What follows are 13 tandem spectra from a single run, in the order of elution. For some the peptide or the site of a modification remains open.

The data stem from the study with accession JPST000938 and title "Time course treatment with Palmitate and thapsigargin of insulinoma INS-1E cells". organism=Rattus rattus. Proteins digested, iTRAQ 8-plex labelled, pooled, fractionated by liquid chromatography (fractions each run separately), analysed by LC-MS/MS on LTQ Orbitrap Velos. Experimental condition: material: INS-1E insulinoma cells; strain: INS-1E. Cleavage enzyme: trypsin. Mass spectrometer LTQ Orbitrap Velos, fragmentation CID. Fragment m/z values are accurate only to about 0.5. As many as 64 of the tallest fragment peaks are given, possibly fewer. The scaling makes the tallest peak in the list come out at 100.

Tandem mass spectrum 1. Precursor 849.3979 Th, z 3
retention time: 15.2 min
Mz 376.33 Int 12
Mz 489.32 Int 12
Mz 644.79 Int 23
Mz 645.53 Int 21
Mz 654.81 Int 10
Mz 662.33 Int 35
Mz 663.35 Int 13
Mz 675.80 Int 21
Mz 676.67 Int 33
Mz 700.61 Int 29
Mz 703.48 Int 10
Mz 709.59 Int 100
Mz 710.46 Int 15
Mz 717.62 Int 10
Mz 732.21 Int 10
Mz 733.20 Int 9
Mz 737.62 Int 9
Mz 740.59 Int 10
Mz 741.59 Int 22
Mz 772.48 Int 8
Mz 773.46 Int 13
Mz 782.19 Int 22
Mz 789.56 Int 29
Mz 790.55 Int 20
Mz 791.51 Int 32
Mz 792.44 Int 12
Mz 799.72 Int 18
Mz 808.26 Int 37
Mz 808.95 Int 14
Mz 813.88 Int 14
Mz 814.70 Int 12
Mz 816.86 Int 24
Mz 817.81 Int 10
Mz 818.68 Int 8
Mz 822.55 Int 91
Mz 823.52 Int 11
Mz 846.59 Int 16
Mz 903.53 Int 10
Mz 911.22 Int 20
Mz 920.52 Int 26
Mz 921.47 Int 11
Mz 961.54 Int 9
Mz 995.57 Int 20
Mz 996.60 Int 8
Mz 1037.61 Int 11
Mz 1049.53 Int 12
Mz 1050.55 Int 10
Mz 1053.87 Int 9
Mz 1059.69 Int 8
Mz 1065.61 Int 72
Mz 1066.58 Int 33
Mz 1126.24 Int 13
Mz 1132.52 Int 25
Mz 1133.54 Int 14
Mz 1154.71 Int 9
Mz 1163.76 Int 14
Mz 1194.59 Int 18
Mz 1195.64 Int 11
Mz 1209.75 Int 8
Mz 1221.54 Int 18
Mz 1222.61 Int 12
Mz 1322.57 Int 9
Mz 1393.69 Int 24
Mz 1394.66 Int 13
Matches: {"(+304.21)-ARQEFEERM(+15.99)EEESQSQGR": "high, 99%"}
PTMs: an iTRAQ 8-plex tag on the N-terminus and oxidation on M9 | Precursor mass error: -2.0 ppm | Intensity explained: 34% | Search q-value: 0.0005 | Observed mass: 2545.172 Da
Fragment matches: 1065.61 = b6; 662.33 = y6; 1066.58 = b6+i; 676.67 = y11^2; 791.51 = y7; 789.56 = b4; 920.52 = y8; 741.59 = y12^2; 1194.59 = b7; 813.88 = b10^2; 663.35 = y6+i; 773.46 = y7-18; 1049.53 = y9; 376.33 = b1; 792.44 = y7+i; 921.47 = y8+i; 1195.64 = b7+i; 903.53 = y8-17; 772.48 = b4-17 or b16^3

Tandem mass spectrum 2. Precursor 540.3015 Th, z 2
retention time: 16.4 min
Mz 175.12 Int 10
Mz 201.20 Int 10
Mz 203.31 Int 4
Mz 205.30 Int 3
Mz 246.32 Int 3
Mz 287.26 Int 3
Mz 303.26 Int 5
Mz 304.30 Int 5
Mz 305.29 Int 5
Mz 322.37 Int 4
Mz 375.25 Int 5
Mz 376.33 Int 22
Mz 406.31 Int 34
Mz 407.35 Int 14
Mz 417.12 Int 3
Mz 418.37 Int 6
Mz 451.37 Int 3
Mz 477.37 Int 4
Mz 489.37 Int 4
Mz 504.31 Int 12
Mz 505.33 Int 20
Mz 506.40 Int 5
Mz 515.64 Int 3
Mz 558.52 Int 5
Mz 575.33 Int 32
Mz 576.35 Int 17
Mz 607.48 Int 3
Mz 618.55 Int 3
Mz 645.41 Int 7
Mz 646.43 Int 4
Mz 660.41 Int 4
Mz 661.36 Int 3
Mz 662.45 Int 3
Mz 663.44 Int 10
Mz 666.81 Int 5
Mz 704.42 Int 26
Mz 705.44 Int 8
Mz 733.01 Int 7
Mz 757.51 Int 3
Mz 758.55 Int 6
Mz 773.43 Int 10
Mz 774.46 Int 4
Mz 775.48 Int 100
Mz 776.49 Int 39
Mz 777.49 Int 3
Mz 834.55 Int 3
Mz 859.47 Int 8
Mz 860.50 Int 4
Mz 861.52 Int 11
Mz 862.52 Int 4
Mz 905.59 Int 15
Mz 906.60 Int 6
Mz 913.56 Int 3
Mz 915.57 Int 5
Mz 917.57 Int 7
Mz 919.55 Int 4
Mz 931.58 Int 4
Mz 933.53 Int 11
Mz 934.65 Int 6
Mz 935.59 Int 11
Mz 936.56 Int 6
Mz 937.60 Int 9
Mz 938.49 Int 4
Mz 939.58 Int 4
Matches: none found
Observed mass: 1078.588 Da

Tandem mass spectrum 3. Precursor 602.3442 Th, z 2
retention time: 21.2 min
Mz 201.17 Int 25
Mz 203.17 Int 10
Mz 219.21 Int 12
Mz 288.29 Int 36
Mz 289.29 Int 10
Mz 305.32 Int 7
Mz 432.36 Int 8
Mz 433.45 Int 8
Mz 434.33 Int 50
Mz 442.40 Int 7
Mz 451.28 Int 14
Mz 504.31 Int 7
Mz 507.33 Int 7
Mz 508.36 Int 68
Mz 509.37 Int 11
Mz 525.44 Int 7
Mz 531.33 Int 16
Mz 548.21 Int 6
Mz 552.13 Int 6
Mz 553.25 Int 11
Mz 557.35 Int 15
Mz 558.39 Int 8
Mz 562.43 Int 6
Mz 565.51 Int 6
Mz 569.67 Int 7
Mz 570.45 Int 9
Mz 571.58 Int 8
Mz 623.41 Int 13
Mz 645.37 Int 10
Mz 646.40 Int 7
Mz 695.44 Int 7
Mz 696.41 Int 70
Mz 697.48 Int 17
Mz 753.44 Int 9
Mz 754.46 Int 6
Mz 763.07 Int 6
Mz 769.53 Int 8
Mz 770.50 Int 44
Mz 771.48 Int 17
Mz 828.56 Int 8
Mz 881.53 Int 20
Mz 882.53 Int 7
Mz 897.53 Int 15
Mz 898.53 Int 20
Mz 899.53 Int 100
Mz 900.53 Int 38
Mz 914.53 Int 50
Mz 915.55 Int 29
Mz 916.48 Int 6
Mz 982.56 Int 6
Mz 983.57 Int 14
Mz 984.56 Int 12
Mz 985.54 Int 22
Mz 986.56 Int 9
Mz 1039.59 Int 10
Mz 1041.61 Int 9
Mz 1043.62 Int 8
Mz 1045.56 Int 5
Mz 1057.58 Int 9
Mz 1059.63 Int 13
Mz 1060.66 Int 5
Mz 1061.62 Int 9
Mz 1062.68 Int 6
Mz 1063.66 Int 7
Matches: unidentified
Observed mass: 1202.674 Da

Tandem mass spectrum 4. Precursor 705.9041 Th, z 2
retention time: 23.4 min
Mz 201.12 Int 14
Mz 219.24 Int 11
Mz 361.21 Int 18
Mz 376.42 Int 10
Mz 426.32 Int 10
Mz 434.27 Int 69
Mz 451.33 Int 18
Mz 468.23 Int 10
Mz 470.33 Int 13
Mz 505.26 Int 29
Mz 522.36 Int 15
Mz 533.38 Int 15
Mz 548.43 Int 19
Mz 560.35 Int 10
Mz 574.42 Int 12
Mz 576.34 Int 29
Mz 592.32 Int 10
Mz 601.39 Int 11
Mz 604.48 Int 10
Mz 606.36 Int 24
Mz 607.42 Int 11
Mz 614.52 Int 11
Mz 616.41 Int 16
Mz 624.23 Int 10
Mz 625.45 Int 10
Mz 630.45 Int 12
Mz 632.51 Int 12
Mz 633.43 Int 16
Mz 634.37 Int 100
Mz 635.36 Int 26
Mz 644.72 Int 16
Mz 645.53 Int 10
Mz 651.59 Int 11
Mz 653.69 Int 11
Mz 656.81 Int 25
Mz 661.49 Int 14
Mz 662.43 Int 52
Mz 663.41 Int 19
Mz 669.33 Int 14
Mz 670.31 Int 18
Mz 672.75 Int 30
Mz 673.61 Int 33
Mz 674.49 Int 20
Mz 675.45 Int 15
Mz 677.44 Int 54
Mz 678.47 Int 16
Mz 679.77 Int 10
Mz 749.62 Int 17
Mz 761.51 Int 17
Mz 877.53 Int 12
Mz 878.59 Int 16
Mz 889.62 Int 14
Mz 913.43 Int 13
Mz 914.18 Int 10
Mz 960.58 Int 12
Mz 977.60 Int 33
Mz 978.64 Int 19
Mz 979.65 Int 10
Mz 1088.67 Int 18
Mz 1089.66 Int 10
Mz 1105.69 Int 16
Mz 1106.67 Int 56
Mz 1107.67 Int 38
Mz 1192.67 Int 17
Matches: no confident match
Observed mass: 1409.794 Da

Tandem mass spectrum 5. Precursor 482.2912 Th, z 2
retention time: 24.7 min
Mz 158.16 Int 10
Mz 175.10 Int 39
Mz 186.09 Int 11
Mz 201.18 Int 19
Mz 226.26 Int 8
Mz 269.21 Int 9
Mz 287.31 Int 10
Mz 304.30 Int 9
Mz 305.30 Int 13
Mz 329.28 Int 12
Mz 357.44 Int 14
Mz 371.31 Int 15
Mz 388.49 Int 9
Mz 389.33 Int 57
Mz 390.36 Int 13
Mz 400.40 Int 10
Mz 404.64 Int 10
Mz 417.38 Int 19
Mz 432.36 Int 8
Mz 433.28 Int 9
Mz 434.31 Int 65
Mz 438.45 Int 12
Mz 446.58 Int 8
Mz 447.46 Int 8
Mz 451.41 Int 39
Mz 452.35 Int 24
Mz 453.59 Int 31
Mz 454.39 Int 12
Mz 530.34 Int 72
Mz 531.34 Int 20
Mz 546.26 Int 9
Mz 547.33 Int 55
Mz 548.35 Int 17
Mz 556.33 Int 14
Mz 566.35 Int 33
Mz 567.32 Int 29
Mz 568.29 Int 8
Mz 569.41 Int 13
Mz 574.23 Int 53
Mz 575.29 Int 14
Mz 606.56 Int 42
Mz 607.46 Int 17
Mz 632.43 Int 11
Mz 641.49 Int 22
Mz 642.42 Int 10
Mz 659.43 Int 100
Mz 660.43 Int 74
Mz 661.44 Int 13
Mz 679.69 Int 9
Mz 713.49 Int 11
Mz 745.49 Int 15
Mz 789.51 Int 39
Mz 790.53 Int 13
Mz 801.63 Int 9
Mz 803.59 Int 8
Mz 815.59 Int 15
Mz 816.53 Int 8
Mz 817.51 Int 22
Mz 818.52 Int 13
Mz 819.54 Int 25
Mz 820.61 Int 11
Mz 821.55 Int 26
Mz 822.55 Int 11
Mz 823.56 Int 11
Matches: no reliable match
Observed mass: 962.568 Da

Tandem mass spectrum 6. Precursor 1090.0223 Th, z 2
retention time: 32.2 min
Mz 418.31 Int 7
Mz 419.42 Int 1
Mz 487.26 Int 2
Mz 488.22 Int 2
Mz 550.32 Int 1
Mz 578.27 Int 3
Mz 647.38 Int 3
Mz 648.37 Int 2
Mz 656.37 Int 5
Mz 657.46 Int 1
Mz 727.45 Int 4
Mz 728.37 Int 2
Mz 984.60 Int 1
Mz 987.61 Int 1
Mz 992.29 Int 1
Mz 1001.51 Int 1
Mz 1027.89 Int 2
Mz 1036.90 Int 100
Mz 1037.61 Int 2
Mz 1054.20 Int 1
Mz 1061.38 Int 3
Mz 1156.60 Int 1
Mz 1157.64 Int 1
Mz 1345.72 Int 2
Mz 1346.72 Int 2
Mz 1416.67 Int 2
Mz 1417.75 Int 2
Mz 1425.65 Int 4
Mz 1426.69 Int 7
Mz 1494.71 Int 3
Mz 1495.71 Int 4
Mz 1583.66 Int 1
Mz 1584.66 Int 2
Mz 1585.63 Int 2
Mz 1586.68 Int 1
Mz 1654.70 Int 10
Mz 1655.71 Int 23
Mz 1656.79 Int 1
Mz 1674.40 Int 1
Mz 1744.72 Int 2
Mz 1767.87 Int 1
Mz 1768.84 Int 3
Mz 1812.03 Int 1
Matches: none found
Observed mass: 2178.030 Da

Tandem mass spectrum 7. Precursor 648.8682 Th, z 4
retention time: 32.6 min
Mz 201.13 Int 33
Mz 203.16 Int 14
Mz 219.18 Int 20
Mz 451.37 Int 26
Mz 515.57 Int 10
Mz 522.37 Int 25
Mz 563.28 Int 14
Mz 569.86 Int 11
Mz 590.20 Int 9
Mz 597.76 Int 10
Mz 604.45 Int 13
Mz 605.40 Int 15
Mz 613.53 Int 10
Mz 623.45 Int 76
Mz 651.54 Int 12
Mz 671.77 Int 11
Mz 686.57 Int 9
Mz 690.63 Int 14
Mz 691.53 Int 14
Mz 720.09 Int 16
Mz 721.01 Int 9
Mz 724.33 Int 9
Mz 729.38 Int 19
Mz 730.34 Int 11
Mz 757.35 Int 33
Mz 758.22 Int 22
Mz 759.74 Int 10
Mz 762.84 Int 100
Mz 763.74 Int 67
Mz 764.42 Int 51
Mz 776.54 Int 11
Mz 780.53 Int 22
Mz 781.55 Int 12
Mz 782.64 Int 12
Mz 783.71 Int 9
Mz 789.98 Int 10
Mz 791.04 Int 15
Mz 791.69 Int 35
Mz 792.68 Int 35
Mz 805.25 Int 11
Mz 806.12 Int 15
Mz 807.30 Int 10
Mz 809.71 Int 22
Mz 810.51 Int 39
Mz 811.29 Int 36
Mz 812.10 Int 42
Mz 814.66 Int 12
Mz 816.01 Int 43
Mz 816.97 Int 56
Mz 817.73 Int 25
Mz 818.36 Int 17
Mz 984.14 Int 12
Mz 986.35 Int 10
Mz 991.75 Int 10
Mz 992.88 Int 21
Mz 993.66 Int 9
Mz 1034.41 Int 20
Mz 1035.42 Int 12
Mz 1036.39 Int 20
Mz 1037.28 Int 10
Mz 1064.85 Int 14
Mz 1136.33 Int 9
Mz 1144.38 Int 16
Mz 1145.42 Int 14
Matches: no confident match
Observed mass: 2591.444 Da

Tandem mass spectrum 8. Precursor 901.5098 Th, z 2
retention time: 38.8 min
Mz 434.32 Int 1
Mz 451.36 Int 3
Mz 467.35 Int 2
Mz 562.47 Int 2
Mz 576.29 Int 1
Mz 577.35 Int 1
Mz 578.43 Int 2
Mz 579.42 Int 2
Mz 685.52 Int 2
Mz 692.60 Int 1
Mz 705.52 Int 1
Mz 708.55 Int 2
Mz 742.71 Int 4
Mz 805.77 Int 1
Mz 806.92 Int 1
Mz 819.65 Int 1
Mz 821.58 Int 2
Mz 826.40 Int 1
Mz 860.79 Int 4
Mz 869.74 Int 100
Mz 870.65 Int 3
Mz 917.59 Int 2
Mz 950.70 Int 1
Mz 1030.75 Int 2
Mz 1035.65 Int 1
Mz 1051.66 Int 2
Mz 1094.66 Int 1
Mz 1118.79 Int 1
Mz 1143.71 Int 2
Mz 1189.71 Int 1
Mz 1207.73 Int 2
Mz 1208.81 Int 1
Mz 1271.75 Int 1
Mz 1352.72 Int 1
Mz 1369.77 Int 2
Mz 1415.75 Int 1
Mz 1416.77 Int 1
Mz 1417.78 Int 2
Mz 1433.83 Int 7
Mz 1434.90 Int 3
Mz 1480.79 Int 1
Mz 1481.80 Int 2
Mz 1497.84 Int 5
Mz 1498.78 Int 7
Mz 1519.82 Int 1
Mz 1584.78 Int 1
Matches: unassigned
Observed mass: 1801.005 Da

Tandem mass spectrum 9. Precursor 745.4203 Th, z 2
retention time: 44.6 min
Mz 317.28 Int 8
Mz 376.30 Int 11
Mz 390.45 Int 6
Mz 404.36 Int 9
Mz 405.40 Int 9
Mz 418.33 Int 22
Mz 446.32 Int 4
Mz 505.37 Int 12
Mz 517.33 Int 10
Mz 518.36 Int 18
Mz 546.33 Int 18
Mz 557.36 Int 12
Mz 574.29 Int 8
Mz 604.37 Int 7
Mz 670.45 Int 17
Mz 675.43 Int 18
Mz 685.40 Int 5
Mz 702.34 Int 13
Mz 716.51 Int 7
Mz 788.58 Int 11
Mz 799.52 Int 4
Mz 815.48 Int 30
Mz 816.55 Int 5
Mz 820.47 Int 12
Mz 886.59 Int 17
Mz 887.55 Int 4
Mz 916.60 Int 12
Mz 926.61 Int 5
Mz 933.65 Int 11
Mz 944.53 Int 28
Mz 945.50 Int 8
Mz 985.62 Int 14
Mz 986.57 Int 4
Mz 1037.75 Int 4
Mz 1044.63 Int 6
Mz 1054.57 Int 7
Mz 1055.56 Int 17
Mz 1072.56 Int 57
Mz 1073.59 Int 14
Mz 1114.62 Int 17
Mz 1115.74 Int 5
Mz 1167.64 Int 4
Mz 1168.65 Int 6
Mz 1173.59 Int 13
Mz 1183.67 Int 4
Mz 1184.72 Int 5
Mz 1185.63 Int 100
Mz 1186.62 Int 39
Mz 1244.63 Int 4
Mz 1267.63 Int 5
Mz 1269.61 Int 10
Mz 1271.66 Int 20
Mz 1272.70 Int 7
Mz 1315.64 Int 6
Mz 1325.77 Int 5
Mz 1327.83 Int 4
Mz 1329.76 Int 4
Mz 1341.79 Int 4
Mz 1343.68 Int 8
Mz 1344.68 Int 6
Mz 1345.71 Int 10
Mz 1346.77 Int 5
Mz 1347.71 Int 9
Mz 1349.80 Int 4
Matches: {"(+304.21)-LQELQQEAAR": "fairly high, 90%"}
PTMs: an iTRAQ 8-plex tag on the N-terminus | Precursor mass error: +3.8 ppm | Intensity explained: 45% | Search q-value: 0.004 | Observed mass: 1488.826 Da
Fragment matches: 1072.56 = y9; 815.48 = y7; 944.53 = y8; 418.33 = b1; 675.43 = b3; 546.33 = b2; 518.36 = a2; 1055.56 = y9-17; 1073.59 = y9+i; 702.34 = y6; 1173.59 = b7; 916.60 = b5; 557.36 = y5-17; 788.58 = b4; 574.29 = y5; 317.28 = y3; 945.50 = y8+i; 1054.57 = y9-18; 390.45 = a1; 1315.64 = b9; 1044.63 = b6; 816.55 = y7+i; 926.61 = y8-18; 685.40 = y6-17; 1244.63 = b8; 446.32 = y4

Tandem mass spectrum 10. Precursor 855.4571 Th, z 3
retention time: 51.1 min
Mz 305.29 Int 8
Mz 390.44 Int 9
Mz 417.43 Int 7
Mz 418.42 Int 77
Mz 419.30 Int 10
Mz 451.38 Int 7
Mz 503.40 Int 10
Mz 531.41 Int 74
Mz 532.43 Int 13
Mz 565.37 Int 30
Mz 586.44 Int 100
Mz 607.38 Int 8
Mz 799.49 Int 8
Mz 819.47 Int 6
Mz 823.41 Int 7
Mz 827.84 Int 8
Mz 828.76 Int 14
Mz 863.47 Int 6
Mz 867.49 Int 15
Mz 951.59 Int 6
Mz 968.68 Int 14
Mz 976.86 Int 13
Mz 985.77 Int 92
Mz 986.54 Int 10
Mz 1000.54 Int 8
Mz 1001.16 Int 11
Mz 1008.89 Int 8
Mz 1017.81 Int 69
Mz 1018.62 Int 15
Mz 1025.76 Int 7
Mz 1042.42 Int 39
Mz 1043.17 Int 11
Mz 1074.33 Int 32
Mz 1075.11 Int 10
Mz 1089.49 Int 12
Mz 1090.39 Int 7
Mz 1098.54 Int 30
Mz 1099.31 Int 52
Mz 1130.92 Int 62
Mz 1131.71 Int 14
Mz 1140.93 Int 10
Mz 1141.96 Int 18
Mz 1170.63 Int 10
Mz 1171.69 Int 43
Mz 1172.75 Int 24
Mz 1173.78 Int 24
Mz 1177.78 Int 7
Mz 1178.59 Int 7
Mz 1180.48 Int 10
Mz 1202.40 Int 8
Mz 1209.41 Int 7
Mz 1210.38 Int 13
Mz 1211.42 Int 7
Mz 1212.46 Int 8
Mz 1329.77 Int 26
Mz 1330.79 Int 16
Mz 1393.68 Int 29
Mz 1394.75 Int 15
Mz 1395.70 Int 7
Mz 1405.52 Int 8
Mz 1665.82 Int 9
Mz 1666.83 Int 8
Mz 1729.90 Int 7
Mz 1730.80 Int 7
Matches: {"(+304.21)-LLPQVM(+15.99)YLDGYDRDNK(+304.21)": "fairly high, 90%"}
PTMs: an iTRAQ 8-plex tag on the N-terminus, oxidation on M6 and an iTRAQ 8-plex tag on K16 | Precursor mass error: -2.8 ppm | Intensity explained: 45% | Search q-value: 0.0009 | Observed mass: 2563.349 Da
Fragment matches: 586.44 = y7^2; 418.42 = b1; 531.41 = b2; 1017.81 = y14^2; 1171.69 = y7; 1074.33 = y15^2; 565.37 = y2; 1393.68 = b9; 1172.75 = y7+i; 1394.75 = b9+i; 532.43 = b2+i; 419.30 = b1+i; 503.40 = a2; 390.44 = a1; 1000.54 = b14^2; 451.38 = y1; 951.59 = y5; 819.47 = y4-17

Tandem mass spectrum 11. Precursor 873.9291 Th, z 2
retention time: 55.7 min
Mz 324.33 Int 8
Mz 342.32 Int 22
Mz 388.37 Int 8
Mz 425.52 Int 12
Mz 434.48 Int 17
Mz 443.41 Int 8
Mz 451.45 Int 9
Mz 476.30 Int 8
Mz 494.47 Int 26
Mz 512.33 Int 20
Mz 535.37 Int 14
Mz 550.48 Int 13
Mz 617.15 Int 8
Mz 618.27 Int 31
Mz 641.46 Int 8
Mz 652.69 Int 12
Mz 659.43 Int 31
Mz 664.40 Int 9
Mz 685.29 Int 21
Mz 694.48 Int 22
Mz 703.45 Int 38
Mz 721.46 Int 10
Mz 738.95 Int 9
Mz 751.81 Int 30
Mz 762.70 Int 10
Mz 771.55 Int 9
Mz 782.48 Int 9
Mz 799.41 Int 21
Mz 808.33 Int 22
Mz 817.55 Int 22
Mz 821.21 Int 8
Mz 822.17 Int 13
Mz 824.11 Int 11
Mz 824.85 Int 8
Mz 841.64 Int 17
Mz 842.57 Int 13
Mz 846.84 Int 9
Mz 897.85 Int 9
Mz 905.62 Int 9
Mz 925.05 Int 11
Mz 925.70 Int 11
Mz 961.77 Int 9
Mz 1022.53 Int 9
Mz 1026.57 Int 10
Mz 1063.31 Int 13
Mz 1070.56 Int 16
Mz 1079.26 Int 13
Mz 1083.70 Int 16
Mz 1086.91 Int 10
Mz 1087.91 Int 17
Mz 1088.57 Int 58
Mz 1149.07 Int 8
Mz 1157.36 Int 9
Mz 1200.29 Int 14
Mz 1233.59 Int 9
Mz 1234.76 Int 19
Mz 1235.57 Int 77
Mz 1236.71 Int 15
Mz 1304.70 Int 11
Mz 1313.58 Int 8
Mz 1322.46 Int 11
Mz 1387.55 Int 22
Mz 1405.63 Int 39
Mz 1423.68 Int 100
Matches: unidentified
Observed mass: 1745.844 Da

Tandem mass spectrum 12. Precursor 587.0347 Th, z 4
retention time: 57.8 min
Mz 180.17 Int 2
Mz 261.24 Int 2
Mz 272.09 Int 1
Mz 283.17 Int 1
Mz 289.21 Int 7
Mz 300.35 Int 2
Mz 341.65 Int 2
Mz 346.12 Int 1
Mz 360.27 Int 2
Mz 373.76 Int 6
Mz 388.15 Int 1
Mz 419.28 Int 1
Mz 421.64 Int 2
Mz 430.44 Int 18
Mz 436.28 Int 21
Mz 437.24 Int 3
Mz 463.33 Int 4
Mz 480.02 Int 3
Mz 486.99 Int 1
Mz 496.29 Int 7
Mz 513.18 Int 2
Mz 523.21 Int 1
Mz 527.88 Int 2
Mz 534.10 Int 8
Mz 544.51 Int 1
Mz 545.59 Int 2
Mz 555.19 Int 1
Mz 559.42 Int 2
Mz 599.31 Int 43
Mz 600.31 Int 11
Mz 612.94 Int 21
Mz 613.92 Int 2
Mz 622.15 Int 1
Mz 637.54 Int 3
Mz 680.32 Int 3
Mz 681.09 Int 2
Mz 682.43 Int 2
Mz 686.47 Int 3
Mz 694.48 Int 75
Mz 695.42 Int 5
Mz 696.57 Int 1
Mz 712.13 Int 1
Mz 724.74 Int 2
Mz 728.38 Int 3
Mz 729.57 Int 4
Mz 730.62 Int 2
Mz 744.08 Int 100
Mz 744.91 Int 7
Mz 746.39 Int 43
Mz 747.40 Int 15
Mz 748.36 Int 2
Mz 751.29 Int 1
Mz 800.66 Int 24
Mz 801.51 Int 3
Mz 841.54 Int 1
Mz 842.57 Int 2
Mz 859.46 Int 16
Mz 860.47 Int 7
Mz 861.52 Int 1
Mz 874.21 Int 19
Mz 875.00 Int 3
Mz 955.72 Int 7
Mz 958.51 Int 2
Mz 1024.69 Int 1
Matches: {"(+304.21)-RDDM(+15.99)ESLGYVLM(+15.99)YFNR": "high, 99%"}
PTMs: an iTRAQ 8-plex tag on the N-terminus, oxidation on M4 and oxidation on M12 | Precursor mass error: -1.6 ppm | Intensity explained: 81% | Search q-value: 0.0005 | Observed mass: 2344.110 Da
Fragment matches: 744.08 = b10^2; 694.48 = b9^2; 746.39 = y5; 599.31 = y4; 800.66 = b11^2; 436.28 = y3; 612.94 = b8^2; 874.21 = b12^2; 430.44 = y6^2; 859.46 = y6; 747.40 = y5+i; 600.31 = y4+i; 955.72 = b13^2; 289.21 = y2; 860.47 = y6+i; 373.76 = y5^2; 437.24 = y3+i; 728.38 = y5-18; 480.02 = y7^2

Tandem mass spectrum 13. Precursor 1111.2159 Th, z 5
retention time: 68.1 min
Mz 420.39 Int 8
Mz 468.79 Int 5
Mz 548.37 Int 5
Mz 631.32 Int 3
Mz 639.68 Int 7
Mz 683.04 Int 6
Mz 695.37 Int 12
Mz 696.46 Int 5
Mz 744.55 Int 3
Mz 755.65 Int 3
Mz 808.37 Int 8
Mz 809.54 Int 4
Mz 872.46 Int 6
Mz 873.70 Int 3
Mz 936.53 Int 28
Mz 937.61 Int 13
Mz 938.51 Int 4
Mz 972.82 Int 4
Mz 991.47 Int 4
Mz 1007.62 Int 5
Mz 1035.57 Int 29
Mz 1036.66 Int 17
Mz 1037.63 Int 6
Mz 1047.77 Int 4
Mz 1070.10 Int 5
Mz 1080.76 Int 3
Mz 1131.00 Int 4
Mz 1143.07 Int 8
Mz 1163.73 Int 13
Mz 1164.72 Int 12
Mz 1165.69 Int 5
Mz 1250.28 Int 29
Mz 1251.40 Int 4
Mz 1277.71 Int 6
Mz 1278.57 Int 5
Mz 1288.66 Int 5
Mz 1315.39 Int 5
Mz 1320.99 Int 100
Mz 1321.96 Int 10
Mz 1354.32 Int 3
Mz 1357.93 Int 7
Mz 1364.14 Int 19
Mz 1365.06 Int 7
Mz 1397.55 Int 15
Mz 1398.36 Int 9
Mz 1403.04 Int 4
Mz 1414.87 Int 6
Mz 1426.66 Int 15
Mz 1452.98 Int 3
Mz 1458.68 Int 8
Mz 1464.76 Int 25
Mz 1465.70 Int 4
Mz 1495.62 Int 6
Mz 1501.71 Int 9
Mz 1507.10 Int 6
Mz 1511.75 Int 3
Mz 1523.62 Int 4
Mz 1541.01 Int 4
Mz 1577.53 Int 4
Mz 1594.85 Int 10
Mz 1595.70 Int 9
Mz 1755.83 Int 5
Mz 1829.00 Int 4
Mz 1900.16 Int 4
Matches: not identified
Observed mass: 5551.043 Da